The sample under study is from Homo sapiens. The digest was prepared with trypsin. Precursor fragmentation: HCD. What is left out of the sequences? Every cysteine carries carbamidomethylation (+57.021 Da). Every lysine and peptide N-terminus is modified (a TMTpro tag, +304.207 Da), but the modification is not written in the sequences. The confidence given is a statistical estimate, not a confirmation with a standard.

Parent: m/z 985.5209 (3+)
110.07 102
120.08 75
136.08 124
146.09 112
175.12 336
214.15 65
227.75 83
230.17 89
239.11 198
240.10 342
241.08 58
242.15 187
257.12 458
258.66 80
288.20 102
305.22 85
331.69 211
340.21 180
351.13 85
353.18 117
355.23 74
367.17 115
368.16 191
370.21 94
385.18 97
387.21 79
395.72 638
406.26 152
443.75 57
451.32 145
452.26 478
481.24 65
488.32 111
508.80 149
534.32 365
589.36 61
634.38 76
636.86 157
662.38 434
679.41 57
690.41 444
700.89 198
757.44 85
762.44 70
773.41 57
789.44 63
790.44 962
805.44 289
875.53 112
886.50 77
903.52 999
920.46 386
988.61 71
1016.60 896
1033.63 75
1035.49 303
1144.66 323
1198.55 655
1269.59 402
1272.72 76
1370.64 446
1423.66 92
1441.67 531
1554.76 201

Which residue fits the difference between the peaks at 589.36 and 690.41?
With a residue mass of 101.05, threonine (T) matches the gap of 101.05.

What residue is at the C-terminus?
Arginine (R)

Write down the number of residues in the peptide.
23 residues.

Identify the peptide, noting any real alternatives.
TQQQLLQQQLATAYDDDTTSLLR (high)

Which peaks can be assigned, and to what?
175.12 y1 | 288.20 y2 | 488.32 y4 | 589.36 y5 | 690.41 y6 | 805.44 y7 | 920.46 y8 | 1035.49 y9 | 1198.55 y10 | 1269.59 y11 | 1370.64 y12 | 1441.67 y13 | 1554.76 y14 | 406.26 b1 | 534.32 b2 | 662.38 b3 | 790.44 b4 | 903.52 b5 | 1016.60 b6 | 1144.66 b7 | 1272.72 b8 | 1423.66 y13-H2O | 773.41 b4-NH3 | 886.50 b5-NH3 | 634.38 a3 | 762.44 a4 | 875.53 a5 | 988.61 a6 | 214.15 internal QL-CO | 242.15 internal QL | 257.12 internal QQ | 355.23 internal QLL | 370.21 internal QQL | 385.18 internal QQQ | 136.08 Y immonium | 305.22 whole tag

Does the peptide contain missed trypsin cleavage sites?
No missed cleavages.

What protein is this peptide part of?
Afadin- and alpha-actinin-binding protein (SSX2IP, Q9Y2D8), residues 399 to 421.

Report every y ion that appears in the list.
y1, y2, y4, y5, y6, y7, y8, y9, y10, y11, y12, y13 and y14.